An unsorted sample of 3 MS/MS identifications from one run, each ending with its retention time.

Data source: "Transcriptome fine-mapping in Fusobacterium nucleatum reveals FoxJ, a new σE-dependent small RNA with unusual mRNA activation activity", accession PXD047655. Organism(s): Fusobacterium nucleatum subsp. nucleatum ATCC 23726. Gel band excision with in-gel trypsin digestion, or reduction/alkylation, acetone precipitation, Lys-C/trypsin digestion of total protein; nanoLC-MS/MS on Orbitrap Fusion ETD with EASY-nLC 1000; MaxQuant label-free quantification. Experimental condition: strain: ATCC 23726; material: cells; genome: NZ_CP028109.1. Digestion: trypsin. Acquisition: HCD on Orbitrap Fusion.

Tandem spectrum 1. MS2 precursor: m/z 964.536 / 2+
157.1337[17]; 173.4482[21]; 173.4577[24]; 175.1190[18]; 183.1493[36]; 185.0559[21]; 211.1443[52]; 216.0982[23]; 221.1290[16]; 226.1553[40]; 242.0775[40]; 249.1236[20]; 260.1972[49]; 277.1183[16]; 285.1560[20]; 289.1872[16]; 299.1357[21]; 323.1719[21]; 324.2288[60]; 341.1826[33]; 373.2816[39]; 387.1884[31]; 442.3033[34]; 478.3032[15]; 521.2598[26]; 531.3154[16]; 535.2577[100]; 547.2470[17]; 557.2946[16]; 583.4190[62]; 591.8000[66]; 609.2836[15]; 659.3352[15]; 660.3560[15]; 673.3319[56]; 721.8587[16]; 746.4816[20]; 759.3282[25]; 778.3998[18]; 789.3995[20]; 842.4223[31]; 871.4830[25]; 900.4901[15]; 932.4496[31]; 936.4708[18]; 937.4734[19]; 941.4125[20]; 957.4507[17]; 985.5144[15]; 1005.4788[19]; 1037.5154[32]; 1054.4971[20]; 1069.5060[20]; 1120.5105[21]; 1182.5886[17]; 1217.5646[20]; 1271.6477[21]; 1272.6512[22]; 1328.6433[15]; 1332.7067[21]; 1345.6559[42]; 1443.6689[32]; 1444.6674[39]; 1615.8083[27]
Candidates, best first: {"KPN(deam)NLNSYHLYPILLK": "fairly confident, 85%", "KPNNLN(deam)SYHLYPILLK": "doubtful, 10%", "KPNN(deam)LNSYHLYPILLK": "doubtful, 5%"}
The peaks do not settle the modification site.
Peak assignments for the leading candidate: 226.1553 is b2+ | 260.1972 is y2+ | 323.1719 is b3-H2O+ | 324.2288 is internal PIL | 341.1826 is b3+ | 373.2816 is y3+ | 535.2577 is b9++ | 583.4190 is y5+ | 591.8000 is b10++ | 673.3319 is b11++ | 721.8587 is b12++ | 746.4816 is y6+ | 778.3998 is b13++ | 900.4901 is y15++ | 932.4496 is b8+ | 1069.5060 is b9+ | 1182.5886 is b10+ | 1345.6559 is b11+
Recorded at 93.2 min

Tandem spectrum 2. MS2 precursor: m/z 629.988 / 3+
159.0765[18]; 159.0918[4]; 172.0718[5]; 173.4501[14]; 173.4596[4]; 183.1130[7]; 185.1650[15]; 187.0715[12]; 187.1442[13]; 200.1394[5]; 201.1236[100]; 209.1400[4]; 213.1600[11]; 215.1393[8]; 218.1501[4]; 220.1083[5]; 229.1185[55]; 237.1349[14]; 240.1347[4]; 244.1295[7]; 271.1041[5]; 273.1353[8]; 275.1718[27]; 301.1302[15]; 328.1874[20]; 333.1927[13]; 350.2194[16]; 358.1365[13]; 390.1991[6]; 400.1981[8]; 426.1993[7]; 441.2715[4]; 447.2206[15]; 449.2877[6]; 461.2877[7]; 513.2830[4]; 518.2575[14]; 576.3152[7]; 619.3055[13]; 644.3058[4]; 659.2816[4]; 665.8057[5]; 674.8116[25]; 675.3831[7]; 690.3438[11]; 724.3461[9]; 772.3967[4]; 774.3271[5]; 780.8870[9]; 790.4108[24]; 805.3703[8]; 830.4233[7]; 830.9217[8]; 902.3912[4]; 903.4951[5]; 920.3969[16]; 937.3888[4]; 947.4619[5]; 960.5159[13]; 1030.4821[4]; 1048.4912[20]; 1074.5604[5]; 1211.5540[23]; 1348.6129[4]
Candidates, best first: {"DLVIVHYKDDATAGN(deam)GAK": "confident, 99%"}
Peak assignments: 159.0765 is internal DA-CO | 185.1650 is internal LV-CO | 187.0715 is internal DA | 200.1394 is y2-H2O+ | 201.1236 is a2+ | 209.1400 is internal VH-CO | 213.1600 is internal LV | 218.1501 is y2+ | 229.1185 is b2+ | 237.1349 is internal VH | 244.1295 is internal KD | 273.1353 is internal HY-CO | 275.1718 is y3+ | 301.1302 is internal HY | 328.1874 is b3+ | 350.2194 is internal IVH | 390.1991 is y4+ | 400.1981 is internal VHY | 441.2715 is b4+ | 447.2206 is y5+ | 449.2877 is internal VIVH | 513.2830 is internal IVHY | 518.2575 is y6+ | 619.3055 is y7+ | 665.8057 is y13-H2O++ | 674.8116 is y13++ | 690.3438 is y8+ | 724.3461 is y14++ | 780.8870 is y15++ | 805.3703 is y9+ | 830.4233 is y16++ | 830.9217 is y16++ iso1 | 902.3912 is y10-H2O+ | 920.3969 is y10+ | 1030.4821 is y11-H2O+ | 1048.4912 is y11+ | 1211.5540 is y12+ | 1348.6129 is y13+
Recorded at 63.9 min

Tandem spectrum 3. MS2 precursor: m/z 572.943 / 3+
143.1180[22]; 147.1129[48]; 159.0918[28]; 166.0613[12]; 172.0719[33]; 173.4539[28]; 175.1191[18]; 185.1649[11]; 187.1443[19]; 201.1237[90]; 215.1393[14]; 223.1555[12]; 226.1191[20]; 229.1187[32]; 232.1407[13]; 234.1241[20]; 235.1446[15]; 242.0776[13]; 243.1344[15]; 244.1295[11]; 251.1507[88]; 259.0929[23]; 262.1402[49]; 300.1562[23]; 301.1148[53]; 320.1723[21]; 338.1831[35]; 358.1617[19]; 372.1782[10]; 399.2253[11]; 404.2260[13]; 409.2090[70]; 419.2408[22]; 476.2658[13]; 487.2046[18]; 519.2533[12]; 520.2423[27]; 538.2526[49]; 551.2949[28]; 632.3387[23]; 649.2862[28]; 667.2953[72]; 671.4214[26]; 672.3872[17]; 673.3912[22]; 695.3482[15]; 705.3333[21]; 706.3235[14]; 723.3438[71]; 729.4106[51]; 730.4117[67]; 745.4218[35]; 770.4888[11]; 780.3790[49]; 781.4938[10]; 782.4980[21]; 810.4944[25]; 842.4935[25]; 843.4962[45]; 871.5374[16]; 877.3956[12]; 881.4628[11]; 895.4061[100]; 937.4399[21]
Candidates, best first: {"LHSVNN(deam)GVDLEEFDK": "fairly confident, 95%"}
Peak assignments: 147.1129 is y1+ | 201.1237 is internal DL-CO | 215.1393 is internal LE-CO | 223.1555 is a2+ | 229.1187 is internal DL | 243.1344 is internal LE | 244.1295 is y2-H2O+ | 251.1507 is b2+ | 259.0929 is internal EE | 262.1402 is y2+ | 320.1723 is b3-H2O+ | 338.1831 is b3+ | 358.1617 is internal DLE | 372.1782 is internal LEE | 409.2090 is y3+ | 419.2408 is b4-H2O+ | 487.2046 is internal DLEE | 520.2423 is y4-H2O+ | 538.2526 is y4+ | 551.2949 is b5+ | 667.2953 is y5+ | 695.3482 is a7+ | 705.3333 is b7-H2O+ | 706.3235 is b7-NH3+ | 723.3438 is b7+ | 780.3790 is y6+ | 877.3956 is y7-H2O+ | 895.4061 is y7+ | 937.4399 is b9+
Recorded at 74.9 min